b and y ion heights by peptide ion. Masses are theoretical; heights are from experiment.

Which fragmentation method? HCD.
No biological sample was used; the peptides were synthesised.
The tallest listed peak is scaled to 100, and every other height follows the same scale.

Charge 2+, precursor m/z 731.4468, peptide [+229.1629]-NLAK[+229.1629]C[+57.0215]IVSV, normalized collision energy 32
205.118 3 y2
304.187 2 y3
344.213 11 b1
443.300 8 b4++
457.297 11 b2
523.315 29 b5++
528.334 8 b3
579.857 78 b6++
629.391 100 b7++
672.907 39 b8++
885.592 2 b4
934.559 4 y6
1005.596 7 y7
1045.623 1 b5
1118.681 4 y8
1158.707 2 b6

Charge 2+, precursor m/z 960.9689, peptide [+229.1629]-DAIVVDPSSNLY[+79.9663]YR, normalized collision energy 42
175.119 30 y1
338.182 10 y2
345.197 80 b1
416.234 100 b2
529.318 81 b3
581.212 6 y3
628.387 42 b4
694.296 3 y4
727.455 12 b5
808.339 4 y5
842.482 37 b6
895.371 5 y6
1079.456 50 y8
1194.483 1 y9
1227.642 1 b10
1293.551 1 y10
1392.620 1 y11

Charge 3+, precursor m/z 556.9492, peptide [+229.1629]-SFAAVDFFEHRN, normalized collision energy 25
133.061 2 y1
213.614 19 y3++
278.135 8 y4++
289.162 20 y2
317.202 1 b1
351.670 33 y5++
425.204 89 y6++
426.221 46 y3
464.271 6 b2
482.717 38 y7++
532.251 17 y8++
535.308 34 b3
555.263 53 y4
567.770 4 y9++
606.345 100 b4
690.843 5 b10++
702.332 36 y5
705.413 19 b5
768.893 1 b11++
820.440 55 b6
849.400 14 y6
964.427 19 y7
967.509 14 b7
1063.496 1 y8
1114.577 1 b8

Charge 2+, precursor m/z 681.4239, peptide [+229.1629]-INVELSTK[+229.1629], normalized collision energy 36
343.254 81 b1
376.276 47 y1
457.297 74 b2
477.323 40 y2
556.366 46 b3
564.355 73 y3
677.440 72 y4
685.408 100 b4
798.492 47 b5
806.482 66 y5
885.524 26 b6
905.551 30 y6
986.572 11 b7
1019.593 91 y7

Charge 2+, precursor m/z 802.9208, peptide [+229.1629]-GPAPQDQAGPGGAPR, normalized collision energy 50
175.119 35 y1
272.172 38 y2
287.192 99 b1
343.209 7 y3
384.244 27 b2
400.230 9 y4
455.282 100 b3
457.252 5 y5
552.334 1 b4
554.305 15 y6
611.326 18 y7
680.393 12 b5
682.363 12 y8
795.420 35 b6
810.422 30 y9
923.478 7 b7
925.449 4 y10
994.516 3 b8
1051.537 4 b9
1150.560 4 y12

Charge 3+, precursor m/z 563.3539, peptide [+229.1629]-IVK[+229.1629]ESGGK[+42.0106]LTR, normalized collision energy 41
175.119 100 y1
276.167 19 y2
343.254 80 b1
389.251 14 y3
400.294 8 b3++
442.323 36 b2
464.815 17 b4++
508.331 8 b5++
536.842 15 b6++
565.353 39 b7++
616.378 9 y5
623.869 33 y9++
650.405 83 b8++
673.399 94 y6
706.948 17 b9++
760.431 82 y7
889.474 39 y8

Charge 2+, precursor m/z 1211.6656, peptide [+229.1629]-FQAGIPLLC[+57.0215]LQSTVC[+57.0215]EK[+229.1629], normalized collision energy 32
376.276 35 y1
377.239 20 b1
505.297 33 b2
576.334 23 b3
633.356 83 b4
665.349 29 y3
746.440 100 b5
764.417 11 y4
838.949 2 y12++
843.493 3 b6
865.465 9 y5
895.491 2 y13++
952.497 18 y6
956.577 12 b7
1069.661 9 b8
1080.556 11 y7
1193.640 6 y8
1229.691 3 b9
1353.670 11 y9
1466.754 5 y10
1470.834 2 b11
1557.866 3 b12
1658.914 2 b13
1676.891 21 y12